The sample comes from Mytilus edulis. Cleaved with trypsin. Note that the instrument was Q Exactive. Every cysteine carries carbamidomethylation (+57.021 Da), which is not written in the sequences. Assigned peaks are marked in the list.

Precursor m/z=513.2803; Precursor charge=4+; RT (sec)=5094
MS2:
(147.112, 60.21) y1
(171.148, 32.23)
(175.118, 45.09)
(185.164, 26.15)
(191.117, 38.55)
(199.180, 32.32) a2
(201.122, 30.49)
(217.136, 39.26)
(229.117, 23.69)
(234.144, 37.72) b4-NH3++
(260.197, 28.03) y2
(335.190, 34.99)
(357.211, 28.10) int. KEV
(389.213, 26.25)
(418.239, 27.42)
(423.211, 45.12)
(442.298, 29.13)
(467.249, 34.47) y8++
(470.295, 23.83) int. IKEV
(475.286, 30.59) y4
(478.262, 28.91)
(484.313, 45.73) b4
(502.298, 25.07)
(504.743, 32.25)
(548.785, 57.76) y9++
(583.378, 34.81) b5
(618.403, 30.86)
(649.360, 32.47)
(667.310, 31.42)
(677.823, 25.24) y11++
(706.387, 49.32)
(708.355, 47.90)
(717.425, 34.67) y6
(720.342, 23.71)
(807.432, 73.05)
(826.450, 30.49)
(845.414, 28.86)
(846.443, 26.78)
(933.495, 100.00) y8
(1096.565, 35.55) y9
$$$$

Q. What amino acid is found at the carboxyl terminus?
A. Lysine [K].

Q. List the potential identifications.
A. IIKEVLEEYSENKNTLK
Reliability: confident, 99%